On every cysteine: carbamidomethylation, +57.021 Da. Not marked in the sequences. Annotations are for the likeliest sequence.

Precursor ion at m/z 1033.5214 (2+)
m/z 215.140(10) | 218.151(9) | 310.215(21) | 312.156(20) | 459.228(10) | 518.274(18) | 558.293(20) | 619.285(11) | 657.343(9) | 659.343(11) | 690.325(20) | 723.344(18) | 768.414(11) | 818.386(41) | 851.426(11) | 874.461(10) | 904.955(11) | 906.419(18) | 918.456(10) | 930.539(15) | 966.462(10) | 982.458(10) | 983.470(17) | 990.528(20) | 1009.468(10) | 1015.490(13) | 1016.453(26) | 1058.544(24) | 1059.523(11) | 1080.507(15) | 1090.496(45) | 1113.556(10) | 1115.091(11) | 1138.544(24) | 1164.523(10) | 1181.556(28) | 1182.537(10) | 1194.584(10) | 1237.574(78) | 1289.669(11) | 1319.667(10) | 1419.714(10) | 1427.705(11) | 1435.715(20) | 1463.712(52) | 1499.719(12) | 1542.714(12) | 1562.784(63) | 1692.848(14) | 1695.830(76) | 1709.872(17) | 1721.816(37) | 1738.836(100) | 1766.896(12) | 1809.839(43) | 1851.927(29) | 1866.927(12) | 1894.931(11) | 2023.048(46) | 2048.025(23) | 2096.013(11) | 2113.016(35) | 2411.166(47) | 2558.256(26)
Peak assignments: y2 +AK 218.15; y6 723.34; y8 +DK(carb) 1009.47; y9 +A 1080.51; y10 +T 1181.56; y12 +FV 1427.71; y13 +D 1542.71; y15 +PV 1738.84; y16 +L 1851.93; b2 +IT 215.14; y10-NH3 1164.52; y15-NH3 1721.82; b3-H2O 310.22; internal-PVD 312.16; internal-PVDF 459.23; internal-PVDFV 558.29; internal-PVDFVT 659.34
Peptide: ITLPVDFVTADK(carb)FDENAK 85%
Modified residues: carbamylation on K12; Chemical formula: C93H144N22O31; Monoisotopic mass: 2065.0368 Da; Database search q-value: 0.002; From protein: Phosphoglycerate kinase 1 (PGK1, P00558); Organism: Homo sapiens; Precursor neutral mass: 2065.028 Da; Stretches of unproven order: I1-T2, P4-V5, F7-V8, D11-K12, F13-N16, A17-K18

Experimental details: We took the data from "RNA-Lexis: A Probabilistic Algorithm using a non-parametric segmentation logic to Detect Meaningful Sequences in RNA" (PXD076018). Source organism: Homo sapiens. Proteins were proteolysed with trypsin. Instrument for these spectra: Orbitrap Exploris 480. The software merged each recognised isotope cluster into one peak at charge 1.